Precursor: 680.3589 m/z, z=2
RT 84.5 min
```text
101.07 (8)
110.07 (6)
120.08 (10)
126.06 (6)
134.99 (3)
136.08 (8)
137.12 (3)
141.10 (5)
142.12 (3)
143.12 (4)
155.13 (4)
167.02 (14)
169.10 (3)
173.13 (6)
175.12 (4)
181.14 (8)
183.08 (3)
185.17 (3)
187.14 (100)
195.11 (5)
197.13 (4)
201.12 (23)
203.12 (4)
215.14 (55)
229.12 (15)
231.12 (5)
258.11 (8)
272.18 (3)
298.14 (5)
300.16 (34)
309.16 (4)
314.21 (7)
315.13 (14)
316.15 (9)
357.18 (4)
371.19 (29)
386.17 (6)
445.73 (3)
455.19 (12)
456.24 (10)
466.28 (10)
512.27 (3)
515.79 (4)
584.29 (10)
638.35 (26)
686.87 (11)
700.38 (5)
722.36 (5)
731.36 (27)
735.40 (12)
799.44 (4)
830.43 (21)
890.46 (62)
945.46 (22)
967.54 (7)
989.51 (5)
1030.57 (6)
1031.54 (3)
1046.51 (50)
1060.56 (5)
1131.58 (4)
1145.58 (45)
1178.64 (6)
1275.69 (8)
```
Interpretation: TIVTDVFQGSMR(+6.02), probability 99%
Modifications: a heavy SILAC label on R12 | Formula: C52[13C]6H96N16O19S | Mass error: +5.4 ppm | Bonds covered: 8 of 11 | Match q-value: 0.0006 | From protein: Ubiquitin carboxyl-terminal hydrolase 39 (USP39, Q53GS9) | Organism: Homo sapiens | Measured neutral mass: 1358.703 Da | Order not shown by the fragments: T1-I2, G9-M11
Peak assignments: 101.07 imm Q | 120.08 imm F | 173.13 internal-VT-CO | 181.14 y1 | 187.14 a2 | 197.13 b2-H2O | 201.12 internal-VT | 215.14 b2 | 298.14 internal-VTD-H2O | 314.21 b3 | 316.15 internal-VTD | 357.18 y6-H2O²⁺ | 456.24 y4 | 512.27 b5-H2O | 584.29 y5 | 731.36 y6 | 830.43 y7 | 945.46 y8 | 1046.51 y9 | 1145.58 y10

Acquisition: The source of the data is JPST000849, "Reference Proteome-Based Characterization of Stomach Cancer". Sample source (organism): Homo sapiens. Experimental condition: strain: SNU-16; material: cells; health: stomach cancer; fraction: fraction 6. Enzyme: trypsin. Run on Q Exactive, fragmented with HCD.